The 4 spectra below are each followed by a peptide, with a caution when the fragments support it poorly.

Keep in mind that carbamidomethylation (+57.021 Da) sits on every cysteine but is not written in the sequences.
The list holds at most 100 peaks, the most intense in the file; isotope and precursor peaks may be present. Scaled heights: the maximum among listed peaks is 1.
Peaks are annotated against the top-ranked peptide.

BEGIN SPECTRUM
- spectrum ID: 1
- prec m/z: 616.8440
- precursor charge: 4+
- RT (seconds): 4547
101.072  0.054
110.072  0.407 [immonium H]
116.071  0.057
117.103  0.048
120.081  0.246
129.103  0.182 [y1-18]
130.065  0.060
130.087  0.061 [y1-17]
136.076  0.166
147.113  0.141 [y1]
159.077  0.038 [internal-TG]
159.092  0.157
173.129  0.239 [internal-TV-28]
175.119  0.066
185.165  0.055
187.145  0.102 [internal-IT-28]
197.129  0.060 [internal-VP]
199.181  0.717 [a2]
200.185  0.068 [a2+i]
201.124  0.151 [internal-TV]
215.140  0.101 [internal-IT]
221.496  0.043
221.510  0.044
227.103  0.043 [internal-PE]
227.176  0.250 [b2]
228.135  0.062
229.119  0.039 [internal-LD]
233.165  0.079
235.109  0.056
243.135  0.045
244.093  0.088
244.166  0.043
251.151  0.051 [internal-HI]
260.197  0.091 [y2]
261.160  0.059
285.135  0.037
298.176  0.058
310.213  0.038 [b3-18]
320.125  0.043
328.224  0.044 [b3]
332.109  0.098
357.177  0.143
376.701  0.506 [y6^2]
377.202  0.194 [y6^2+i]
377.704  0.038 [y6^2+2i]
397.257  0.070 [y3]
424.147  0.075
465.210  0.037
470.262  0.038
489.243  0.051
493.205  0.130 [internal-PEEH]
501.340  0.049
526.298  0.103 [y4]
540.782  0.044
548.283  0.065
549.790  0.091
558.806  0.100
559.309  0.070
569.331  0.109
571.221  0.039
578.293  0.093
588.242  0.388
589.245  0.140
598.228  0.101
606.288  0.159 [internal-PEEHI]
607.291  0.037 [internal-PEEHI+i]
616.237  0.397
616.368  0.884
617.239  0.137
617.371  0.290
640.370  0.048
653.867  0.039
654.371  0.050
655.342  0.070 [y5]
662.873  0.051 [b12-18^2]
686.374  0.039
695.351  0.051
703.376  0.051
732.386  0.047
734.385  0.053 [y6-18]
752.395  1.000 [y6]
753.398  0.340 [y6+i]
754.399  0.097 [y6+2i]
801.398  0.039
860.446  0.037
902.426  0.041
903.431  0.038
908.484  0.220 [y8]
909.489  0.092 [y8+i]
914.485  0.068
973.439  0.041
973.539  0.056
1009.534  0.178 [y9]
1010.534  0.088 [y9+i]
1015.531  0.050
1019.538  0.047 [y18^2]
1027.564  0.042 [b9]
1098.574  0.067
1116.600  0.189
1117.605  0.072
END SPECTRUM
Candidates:
- LITVDEKLDITTLTGVPEEHIK (99%)
From protein: NADH dehydrogenase [ubiquinone] iron-sulfur protein 4, mitochondrial (NDUFS4, O43181) | Organism: Homo sapiens

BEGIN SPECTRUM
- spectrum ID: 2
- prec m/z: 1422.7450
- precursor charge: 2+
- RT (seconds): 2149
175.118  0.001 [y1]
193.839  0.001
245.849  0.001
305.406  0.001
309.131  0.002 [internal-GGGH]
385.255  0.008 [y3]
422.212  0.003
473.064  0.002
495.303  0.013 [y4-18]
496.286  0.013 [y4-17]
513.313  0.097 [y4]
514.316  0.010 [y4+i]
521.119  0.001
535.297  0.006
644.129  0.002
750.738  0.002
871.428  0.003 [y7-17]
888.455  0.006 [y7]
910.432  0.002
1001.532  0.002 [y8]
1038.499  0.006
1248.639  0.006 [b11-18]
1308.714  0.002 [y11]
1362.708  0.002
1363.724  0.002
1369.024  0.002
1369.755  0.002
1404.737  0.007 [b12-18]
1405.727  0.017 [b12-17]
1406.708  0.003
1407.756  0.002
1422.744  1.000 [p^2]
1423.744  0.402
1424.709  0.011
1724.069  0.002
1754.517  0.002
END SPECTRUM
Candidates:
- RQ(deam)AGDFHQVIIRGGGHILPYDQPLR (40%)
- RQAGDFHQ(deam)VIIRGGGHILPYDQPLR (35%)
- RQAGDFHQVIIRGGGHILPYDQPLR isolated at M+1 (15%)
From protein: Probable serine carboxypeptidase CPVL (CPVL, Q9H3G5) | Organism: Homo sapiens

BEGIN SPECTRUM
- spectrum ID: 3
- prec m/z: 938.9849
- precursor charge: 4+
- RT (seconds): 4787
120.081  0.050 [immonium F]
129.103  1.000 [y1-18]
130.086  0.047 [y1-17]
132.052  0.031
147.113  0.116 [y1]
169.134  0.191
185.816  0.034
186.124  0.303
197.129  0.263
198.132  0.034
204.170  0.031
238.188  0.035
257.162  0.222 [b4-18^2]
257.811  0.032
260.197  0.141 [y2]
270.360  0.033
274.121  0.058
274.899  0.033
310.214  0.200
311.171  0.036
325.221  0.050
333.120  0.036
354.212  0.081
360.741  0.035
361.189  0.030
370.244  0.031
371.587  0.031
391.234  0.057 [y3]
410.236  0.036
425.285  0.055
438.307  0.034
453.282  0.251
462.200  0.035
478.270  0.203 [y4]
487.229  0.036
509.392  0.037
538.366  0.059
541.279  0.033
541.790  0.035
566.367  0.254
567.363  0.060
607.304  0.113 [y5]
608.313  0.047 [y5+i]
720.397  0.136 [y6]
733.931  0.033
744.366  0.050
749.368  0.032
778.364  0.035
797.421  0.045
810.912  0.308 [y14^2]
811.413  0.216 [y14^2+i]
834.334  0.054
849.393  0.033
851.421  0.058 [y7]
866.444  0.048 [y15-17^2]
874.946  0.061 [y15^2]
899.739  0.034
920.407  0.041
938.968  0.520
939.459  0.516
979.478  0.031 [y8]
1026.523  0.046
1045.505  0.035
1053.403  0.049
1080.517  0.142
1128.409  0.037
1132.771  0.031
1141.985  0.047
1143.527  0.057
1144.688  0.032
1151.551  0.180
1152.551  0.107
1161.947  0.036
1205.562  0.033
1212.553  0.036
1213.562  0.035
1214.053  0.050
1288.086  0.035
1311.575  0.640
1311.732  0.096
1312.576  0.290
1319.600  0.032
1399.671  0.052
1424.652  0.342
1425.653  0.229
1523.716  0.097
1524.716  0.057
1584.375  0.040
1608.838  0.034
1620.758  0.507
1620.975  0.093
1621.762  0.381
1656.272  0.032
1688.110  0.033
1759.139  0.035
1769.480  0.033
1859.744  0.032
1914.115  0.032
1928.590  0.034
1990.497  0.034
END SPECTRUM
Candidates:
- (carb)-KVFLAQKMMIGRCNRAGKPVICATQMLESMIK (75%)
- K(carb)VFLAQKMMIGRCNRAGKPVICATQMLESMIK (10%)
The site of the modification is ambiguous.
From protein: Pyruvate kinase PKM (PKM, P14618) | Organism: Homo sapiens

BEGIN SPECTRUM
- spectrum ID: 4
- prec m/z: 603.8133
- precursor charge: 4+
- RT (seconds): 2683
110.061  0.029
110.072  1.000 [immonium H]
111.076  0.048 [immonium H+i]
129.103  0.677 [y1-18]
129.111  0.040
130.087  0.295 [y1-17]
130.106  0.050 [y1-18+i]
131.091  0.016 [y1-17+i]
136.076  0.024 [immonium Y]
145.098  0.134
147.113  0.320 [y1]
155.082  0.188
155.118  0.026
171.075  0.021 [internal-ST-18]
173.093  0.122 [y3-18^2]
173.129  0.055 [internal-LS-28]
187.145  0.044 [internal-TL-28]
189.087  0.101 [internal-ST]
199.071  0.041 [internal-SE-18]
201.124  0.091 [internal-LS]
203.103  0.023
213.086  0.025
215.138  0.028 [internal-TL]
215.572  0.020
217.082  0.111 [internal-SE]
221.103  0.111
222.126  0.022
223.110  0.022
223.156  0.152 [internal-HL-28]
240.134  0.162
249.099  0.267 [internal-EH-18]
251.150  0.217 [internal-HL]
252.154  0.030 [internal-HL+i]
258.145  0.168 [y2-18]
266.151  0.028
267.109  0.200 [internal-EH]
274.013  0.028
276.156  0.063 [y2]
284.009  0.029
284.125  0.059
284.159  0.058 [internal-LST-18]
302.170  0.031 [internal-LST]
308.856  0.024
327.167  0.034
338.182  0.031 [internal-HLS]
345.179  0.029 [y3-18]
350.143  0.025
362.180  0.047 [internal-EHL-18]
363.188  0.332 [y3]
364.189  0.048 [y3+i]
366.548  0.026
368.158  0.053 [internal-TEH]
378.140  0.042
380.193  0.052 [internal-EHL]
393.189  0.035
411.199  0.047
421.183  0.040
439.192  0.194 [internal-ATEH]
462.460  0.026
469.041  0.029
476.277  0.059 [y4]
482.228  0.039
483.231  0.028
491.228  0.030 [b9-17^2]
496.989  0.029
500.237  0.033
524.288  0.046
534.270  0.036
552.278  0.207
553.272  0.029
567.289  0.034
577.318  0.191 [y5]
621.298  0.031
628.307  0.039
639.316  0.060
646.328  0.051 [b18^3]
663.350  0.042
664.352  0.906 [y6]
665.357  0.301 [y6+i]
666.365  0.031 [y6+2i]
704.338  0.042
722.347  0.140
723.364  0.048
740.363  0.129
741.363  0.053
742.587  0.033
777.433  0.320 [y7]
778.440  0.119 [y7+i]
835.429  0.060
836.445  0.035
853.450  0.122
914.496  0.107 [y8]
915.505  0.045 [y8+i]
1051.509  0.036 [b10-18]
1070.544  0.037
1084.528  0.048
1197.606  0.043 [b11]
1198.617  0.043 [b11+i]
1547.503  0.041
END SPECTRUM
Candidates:
- (carb)-GGARLAEYHAKATEHLSTLSEK (90%)
From protein: Apolipoprotein A-I (APOA1, P02647) | Organism: Homo sapiens

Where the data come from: Sample organism: Homo sapiens. Fragmentation method: HCD.